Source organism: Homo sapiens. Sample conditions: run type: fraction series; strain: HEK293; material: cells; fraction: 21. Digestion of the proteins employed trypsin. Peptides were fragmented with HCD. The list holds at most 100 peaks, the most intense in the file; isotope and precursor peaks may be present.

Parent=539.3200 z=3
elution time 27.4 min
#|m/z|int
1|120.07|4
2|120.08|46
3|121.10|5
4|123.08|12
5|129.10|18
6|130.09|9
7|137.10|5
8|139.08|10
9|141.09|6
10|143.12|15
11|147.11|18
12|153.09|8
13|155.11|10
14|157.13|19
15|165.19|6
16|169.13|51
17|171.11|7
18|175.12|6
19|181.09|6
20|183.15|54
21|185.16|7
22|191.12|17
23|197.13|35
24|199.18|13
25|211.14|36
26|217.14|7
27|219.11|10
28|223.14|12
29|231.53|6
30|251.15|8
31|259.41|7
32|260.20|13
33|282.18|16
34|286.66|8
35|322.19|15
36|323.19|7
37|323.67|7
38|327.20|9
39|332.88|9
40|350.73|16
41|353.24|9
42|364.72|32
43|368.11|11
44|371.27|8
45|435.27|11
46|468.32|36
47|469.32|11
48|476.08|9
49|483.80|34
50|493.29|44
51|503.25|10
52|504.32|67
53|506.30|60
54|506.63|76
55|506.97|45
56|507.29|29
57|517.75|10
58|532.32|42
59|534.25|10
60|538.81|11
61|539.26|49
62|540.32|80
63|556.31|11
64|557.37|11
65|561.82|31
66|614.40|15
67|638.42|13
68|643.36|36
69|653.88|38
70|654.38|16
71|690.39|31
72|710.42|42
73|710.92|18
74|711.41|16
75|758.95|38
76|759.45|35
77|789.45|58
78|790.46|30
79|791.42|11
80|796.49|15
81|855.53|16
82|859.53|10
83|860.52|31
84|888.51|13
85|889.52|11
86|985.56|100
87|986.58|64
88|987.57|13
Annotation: F immonium 120.08, y1-H2O+ 129.10, y1-NH3+ 130.09, y1+ 147.11, a2+ 169.13, int(PL-CO) 183.15, b2+ 197.13, int(PL) 211.14, int(LH) 251.15, y2+ 260.20, int(PLA) 282.18, int(ALH) 322.19, b7++ 364.72, int(LALH) 435.27, y9++ 493.29, y4+ 504.32, y14+++ 506.30, y14+++ isotope 506.63, y14+++ 2nd isotope 506.97, int(PLALH) 532.32, y10++ 561.82, y12++ 653.88, y12++ isotope 654.38, y6+ 690.39, y13++ 710.42, y13++ isotope 710.92, y14++ 758.95, y14++ isotope 759.45, y7+ 789.45, y7+ isotope 790.46, y8+ 888.51, y8+ isotope 889.52, y9+ 985.56
Best match: VPLALHPVVGQ(+0.98)PFLK
Est. probability: 90%
Lower-ranked matches: none
Modifications: deamidation on Q11 | Chemical formula: C79H126N18O18 | Precursor mass error: -7.2 ppm | Bond coverage: 11 of 14 | Protein match: Cyclin-dependent kinase 12 (CDK12, Q9NYV4) | Observed mass: 1614.938 Da | Residues whose order the peaks leave open: A4-L5, G10-Q11, P12-F13